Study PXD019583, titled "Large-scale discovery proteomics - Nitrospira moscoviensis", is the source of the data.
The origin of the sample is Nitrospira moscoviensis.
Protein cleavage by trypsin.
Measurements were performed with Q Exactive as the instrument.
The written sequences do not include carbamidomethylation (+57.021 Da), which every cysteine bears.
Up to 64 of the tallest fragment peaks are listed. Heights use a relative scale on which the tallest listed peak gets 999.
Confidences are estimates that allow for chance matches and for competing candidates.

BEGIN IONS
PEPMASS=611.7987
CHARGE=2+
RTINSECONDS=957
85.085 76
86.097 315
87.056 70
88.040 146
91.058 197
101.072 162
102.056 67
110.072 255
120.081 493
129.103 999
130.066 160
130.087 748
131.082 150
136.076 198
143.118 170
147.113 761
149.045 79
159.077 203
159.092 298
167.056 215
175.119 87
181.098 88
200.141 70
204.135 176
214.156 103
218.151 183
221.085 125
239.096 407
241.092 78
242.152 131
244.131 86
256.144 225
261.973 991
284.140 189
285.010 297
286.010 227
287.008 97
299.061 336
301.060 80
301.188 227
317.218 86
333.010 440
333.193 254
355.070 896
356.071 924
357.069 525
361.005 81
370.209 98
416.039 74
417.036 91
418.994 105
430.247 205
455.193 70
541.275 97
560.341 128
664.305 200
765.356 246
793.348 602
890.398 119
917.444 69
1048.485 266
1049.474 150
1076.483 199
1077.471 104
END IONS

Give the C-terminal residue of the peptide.
The residue is lysine (K).

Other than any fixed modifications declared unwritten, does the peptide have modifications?
Nope.

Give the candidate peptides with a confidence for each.
TGFSRDEPWK
Confidence: 0.99

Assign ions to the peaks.
88.040 = imm. D, 102.056 = imm. E, 120.081 = imm. F, 129.103 = y1-H2O, 130.087 = y1-NH3, 131.082 = a2, 147.113 = y1, 159.077 = b2, 159.092 = imm. W, 333.193 = y2, 430.247 = y3, 541.275 = y4-H2O, 664.305 = b6, 765.356 = a7, 793.348 = b7, 890.398 = b8, 917.444 = y7, 1048.485 = a9, 1076.483 = b9

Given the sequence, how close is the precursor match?
theoretical_mz=611.7962; error=+4.1 ppm.

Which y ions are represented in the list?
y1, y2, y3 and y7.

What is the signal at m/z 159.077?
Identity of m/z 159.077: b2 - the first 2 residues (TG), charge 1+.